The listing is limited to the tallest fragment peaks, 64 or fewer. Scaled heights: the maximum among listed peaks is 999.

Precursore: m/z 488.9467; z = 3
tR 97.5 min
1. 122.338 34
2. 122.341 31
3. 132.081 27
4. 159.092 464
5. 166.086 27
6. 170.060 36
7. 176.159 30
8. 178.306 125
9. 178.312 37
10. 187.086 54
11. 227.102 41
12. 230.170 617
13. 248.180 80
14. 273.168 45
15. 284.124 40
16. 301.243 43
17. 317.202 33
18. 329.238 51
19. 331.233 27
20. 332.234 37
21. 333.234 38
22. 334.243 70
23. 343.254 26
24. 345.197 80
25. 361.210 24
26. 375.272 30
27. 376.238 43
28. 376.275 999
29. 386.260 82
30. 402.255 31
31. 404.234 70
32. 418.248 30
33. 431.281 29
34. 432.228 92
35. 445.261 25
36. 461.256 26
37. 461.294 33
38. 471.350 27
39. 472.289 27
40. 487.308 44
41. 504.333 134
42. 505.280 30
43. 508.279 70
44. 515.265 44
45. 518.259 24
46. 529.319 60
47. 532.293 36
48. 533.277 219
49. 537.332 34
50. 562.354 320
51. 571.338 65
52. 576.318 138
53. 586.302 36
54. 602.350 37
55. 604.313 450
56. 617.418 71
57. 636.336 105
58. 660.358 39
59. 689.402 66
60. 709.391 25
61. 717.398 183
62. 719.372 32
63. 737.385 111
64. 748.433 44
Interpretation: [+229.1629]-DSTALWWK[+229.1629]
Probability: 99%
Modifications: a TMT 6/10/11-plex tag on the N-terminus and a TMT 6/10/11-plex tag on K8; Chemical formula: C64[13C]8H107N13[15N]2O17; Matched intensity: 65%; Bond coverage: 7 of 7; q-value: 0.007; Stretches of unproven order: none
Peak identities: 376.275 y1 | 230.170 cleaved tag | 159.092 imm(W) | 604.313 b4 | 562.354 y2 | 533.277 b3 | 717.398 b5 | 576.318 a4 | 432.228 b2 | 345.197 b1 | 404.234 a2 | 689.402 a5 | 273.168 y2-NH3(2+) | 515.265 b3-H2O | 748.433 y3 | 586.302 b4-H2O | 317.202 a1 | 505.280 a3

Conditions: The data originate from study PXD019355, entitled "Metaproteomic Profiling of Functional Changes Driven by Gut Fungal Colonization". Sample: Mus musculus. Sample conditions: material: jejunal tissue. Digestion protease: trypsin. Measured on Orbitrap Fusion Lumos (HCD).